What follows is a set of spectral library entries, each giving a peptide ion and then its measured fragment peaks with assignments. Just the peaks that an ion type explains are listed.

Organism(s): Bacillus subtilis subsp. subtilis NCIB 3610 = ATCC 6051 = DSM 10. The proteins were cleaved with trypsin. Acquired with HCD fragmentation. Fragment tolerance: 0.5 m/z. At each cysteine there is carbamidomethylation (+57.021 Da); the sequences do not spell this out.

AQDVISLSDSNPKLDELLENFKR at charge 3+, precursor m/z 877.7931
mz 298.09 intens 23 [b3-17]
mz 303.24 intens 6 [y2]
mz 315.22 intens 100 [b3]
mz 386.21 intens 35 [a4]
mz 397.12 intens 15 [b4-17]
mz 414.15 intens 30 [b4]
mz 499.21 intens 8 [a5]
mz 510.22 intens 6 [b5-17]
mz 527.26 intens 6 [b5]
mz 564.24 intens 16 [y4]
mz 565.18 intens 6 [y4+i]
mz 693.30 intens 11 [y5]
mz 751.77 intens 38 [y12^2]
mz 806.33 intens 13 [y6]
mz 807.38 intens 7 [y6+i]
mz 852.37 intens 34 [y14^2]
mz 909.85 intens 12 [y15^2]
mz 953.47 intens 55 [y16^2]
mz 1048.54 intens 16 [y8]
mz 1049.65 intens 9 [y8+i]
mz 1159.40 intens 16 [y20^2]
mz 1163.53 intens 17 [y9]
mz 1164.53 intens 15 [y9+i]
Assignment confidence: secure